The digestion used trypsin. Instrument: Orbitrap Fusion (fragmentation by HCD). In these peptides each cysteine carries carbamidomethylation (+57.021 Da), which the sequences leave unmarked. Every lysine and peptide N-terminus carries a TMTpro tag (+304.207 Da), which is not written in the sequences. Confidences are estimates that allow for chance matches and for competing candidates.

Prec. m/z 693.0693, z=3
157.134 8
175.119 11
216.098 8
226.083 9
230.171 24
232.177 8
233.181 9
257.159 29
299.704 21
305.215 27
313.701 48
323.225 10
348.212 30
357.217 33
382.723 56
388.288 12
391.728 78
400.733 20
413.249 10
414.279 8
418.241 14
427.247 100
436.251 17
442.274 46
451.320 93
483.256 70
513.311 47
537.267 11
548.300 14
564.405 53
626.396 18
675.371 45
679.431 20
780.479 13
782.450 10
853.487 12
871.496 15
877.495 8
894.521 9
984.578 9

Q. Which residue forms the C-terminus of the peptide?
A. Lysine, symbol K.

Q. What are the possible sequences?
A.
1) HALSSALAQNTDLK (prob. 0.99)

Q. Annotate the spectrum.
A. {"451.320": "y1", "564.405": "y2", "679.431": "y3", "780.479": "y4", "894.521": "y5", "442.274": "b1", "513.311": "b2", "257.159": "b2²⁺", "626.396": "b3", "313.701": "b3²⁺", "357.217": "b4²⁺", "400.733": "b5²⁺", "871.496": "b6", "436.251": "b6²⁺", "984.578": "b7", "877.495": "y5-NH3", "348.212": "b4-H2O²⁺", "782.450": "b5-H2O", "391.728": "b5-H2O²⁺", "853.487": "b6-H2O", "427.247": "b6-H2O²⁺", "414.279": "a1", "216.098": "int NT", "305.215": "tag ion"}

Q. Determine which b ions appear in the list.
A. b1, b2, b3, b4, b5, b6 and b7.

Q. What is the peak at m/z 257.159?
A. Peak m/z 257.159 -> b2²⁺: the first 2 residues (HA), charge 2+.